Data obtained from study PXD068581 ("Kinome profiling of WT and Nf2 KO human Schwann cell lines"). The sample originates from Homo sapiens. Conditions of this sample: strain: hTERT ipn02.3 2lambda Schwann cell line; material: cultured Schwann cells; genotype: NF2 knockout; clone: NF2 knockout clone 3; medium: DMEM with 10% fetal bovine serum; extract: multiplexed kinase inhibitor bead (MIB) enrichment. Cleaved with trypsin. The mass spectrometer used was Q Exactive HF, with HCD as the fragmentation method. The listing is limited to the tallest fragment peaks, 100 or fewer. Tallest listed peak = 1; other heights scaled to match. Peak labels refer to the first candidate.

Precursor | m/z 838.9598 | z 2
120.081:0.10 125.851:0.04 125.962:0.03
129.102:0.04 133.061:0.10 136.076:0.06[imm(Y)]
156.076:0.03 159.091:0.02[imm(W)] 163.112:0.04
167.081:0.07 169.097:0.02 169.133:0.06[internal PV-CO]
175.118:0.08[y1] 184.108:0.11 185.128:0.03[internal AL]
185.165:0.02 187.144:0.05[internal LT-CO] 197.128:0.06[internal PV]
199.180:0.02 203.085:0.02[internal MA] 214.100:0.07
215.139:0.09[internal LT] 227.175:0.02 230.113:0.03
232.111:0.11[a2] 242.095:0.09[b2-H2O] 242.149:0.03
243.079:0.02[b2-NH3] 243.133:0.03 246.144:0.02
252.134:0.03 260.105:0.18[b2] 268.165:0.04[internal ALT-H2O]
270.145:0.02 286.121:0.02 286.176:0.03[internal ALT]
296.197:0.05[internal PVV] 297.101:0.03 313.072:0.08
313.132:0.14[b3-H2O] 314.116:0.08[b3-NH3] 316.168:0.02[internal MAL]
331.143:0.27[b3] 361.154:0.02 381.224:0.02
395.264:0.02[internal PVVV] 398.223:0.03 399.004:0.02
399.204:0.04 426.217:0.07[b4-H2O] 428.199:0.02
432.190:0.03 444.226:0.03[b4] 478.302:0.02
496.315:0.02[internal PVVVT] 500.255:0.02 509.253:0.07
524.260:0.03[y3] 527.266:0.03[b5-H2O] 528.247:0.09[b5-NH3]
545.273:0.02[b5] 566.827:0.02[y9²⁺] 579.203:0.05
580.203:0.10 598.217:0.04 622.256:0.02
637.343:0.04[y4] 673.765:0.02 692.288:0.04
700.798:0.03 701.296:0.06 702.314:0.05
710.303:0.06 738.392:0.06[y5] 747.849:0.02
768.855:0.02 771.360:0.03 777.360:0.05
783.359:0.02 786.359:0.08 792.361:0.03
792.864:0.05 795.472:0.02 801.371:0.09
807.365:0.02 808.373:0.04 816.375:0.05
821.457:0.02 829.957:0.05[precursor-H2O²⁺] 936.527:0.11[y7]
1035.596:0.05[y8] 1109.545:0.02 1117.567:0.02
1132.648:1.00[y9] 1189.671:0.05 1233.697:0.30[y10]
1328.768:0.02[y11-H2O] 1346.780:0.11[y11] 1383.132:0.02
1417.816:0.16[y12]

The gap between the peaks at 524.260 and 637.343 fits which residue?
Difference 113.083, in line with leucine or isoleucine (L/I) (residue mass 113.084).

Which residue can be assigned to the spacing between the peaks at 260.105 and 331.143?
The difference is 71.038, which corresponds to alanine (A), residue mass 71.037.

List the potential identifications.
QMALTPVVVTLWYR (firm, 99%)

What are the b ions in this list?
b2, b3, b4 and b5.

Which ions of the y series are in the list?
y1, y3, y4, y5, y7, y8, y9, y10, y11 and y12.

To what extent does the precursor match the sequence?
The deviation from the calculated m/z of 838.9633 is -4.1 ppm.